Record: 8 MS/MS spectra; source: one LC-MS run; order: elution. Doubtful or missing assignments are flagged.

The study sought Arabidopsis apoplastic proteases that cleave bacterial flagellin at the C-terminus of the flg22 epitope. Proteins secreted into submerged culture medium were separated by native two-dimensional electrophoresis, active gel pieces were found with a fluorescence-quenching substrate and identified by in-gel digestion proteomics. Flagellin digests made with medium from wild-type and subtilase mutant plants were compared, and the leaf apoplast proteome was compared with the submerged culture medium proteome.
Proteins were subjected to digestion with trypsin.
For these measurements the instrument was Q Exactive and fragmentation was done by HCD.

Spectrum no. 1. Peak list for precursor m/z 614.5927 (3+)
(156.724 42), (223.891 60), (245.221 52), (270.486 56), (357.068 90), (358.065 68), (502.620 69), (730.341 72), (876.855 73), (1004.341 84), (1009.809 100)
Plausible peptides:
1. GENSSNM(+15.99)MHSSRFEGR (confidence 35%)
2. GENSSNMM(+15.99)HSSRFEGR (confidence 25%)
Precursor neutral mass: 1840.756 Da
Interpreted peaks, assuming the first: 1004.341 b9+

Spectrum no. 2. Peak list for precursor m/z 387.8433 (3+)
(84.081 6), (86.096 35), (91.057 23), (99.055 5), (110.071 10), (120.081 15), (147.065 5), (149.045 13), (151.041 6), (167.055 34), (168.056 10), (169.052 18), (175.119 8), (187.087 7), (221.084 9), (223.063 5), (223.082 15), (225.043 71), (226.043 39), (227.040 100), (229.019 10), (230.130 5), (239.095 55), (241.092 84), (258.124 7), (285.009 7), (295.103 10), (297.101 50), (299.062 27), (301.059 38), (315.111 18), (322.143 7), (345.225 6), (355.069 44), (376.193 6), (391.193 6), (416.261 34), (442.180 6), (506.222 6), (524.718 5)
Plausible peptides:
1. LFEEHDSER (confidence 90%)
Explained intensity: 11%
Precursor neutral mass: 1160.508 Da
Interpreted peaks: 175.119 y1+, 391.193 y3+, 506.222 y4+, 322.143 y5++, 524.718 y8++, 442.180 y7-H2O++, 86.096 L/I immonium, 110.071 H immonium, 120.081 F immonium

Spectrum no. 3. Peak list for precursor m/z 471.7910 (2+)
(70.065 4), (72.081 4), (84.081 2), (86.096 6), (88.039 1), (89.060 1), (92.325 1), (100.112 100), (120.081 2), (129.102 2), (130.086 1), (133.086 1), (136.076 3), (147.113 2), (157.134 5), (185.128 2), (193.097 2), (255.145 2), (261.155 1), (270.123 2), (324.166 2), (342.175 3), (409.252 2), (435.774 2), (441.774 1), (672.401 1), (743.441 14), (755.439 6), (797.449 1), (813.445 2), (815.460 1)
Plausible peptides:
1. KAAQLVANK (confidence 99%)
Explained intensity: 20%
Precursor neutral mass: 941.567 Da
Interpreted peaks: 147.113 y1+, 261.155 y2+, 672.401 y6+, 743.441 y7+, 129.102 y1-H2O+, 130.086 y1-NH3+, 797.449 y8-NH3+, 72.081 V immonium, 84.081 K-NH3 immonium, 86.096 L/I immonium

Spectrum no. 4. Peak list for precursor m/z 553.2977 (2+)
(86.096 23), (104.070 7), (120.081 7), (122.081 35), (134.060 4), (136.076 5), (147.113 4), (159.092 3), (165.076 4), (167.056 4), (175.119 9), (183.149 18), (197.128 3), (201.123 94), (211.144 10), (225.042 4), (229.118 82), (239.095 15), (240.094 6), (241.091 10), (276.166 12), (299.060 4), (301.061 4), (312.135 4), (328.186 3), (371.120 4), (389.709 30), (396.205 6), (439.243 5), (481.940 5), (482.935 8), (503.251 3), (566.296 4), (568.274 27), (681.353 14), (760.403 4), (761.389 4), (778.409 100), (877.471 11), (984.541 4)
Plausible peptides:
1. DIVPLYETR (confidence 99%)
Explained intensity: 76%
Precursor neutral mass: 1104.581 Da
Interpreted peaks: 175.119 y1+, 276.166 y2+, 568.274 y4+, 681.353 y5+, 778.409 y6+, 389.709 y6++, 877.471 y7+, 439.243 y7++, 229.118 b2+, 328.186 b3+, 760.403 y6-H2O+, 761.389 y6-NH3+, 201.123 a2+, 183.149 int PL-CO, 197.128 int VP, 211.144 int PL, 503.251 int PLYE, 86.096 L/I immonium, 136.076 Y immonium

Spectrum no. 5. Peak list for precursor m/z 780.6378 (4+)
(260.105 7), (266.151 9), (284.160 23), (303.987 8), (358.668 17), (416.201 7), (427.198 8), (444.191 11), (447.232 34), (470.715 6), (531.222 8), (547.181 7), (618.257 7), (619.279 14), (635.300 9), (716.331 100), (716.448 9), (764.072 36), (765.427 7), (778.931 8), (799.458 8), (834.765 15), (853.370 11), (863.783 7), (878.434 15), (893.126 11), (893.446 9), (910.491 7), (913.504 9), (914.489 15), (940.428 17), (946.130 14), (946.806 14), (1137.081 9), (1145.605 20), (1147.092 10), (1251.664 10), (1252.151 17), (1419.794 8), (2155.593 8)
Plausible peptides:
1. SPVC(+57.02)SSPDPNLNYRPVIGILSHPGDGASGR (confidence 90%)
Explained intensity: 64%
Precursor neutral mass: 3118.522 Da
Interpreted peaks: 447.232 y5+, 619.279 y7+, 716.331 y8+, 358.668 y8++, 427.198 y9++, 940.428 y10+, 470.715 y10++, 1145.605 y22++, 764.072 y22+++, 834.765 y24+++, 863.783 y25+++, 946.130 y27+++, 284.160 b3+, 444.191 b4+, 531.222 b5+, 618.257 b6+, 1137.081 y22-NH3++, 266.151 b3-H2O+, 260.105 int VC(+57.02)

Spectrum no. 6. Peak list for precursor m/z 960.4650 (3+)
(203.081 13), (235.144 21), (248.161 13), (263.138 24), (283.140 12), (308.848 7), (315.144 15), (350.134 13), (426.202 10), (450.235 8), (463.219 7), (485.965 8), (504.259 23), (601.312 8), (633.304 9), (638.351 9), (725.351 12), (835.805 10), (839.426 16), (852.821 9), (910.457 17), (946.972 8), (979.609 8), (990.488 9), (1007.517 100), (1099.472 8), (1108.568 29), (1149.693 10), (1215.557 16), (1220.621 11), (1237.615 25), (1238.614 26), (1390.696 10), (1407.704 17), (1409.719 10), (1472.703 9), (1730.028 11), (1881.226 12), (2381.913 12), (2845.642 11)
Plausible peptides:
1. YVYADLYGNGVWAGIETPANSGSFVTK (confidence 90%)
Explained intensity: 73%
Precursor neutral mass: 2878.373 Da
Interpreted peaks: 248.161 y2+, 638.351 y6+, 839.426 y8+, 910.457 y9+, 1007.517 y10+, 504.259 y10++, 1108.568 y11+, 1237.615 y12+, 1407.704 y14+, 263.138 b2+, 426.202 b3+, 725.351 b6+, 1215.557 b11+, 1472.703 b13+, 990.488 y10-NH3+, 1390.696 y14-NH3+, 1099.472 b10-NH3+, 235.144 a2+, 283.140 int PAN, 315.144 int WAG, 350.134 int YAD, 463.219 int YADL, 1238.614 y12+ M+1

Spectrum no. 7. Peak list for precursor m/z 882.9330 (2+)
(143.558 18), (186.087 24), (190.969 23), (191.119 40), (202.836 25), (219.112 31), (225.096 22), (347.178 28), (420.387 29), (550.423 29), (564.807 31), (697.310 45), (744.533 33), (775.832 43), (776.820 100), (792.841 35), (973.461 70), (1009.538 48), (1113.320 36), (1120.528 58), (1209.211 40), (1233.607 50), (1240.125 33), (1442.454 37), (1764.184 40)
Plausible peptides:
1. AFQNALFYLNSFSDK (confidence 90%)
Explained intensity: 30%
Precursor neutral mass: 1763.851 Da
Interpreted peaks: 697.310 y6+, 973.461 y8+, 1120.528 y9+, 1233.607 y10+, 219.112 b2+, 191.119 a2+

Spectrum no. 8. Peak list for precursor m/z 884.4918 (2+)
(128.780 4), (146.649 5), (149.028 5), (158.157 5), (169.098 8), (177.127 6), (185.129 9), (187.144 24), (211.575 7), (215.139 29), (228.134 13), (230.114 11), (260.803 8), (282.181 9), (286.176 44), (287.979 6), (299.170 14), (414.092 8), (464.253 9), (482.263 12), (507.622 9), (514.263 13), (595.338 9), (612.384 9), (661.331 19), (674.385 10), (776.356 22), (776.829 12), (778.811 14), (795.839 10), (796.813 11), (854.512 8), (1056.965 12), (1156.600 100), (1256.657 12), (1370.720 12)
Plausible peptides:
1. TLALNVPALVDFGYFK (confidence 90%)
Explained intensity: 60%
Precursor neutral mass: 1766.969 Da
Interpreted peaks: 514.263 y4+, 661.331 y5+, 776.356 y6+, 1156.600 y10+, 215.139 b2+, 286.176 b3+, 595.338 b6-NH3+, 187.144 a2+, 169.098 int PA, 185.129 int LA, 228.134 int LN, 282.181 int PAL, 299.170 int ALN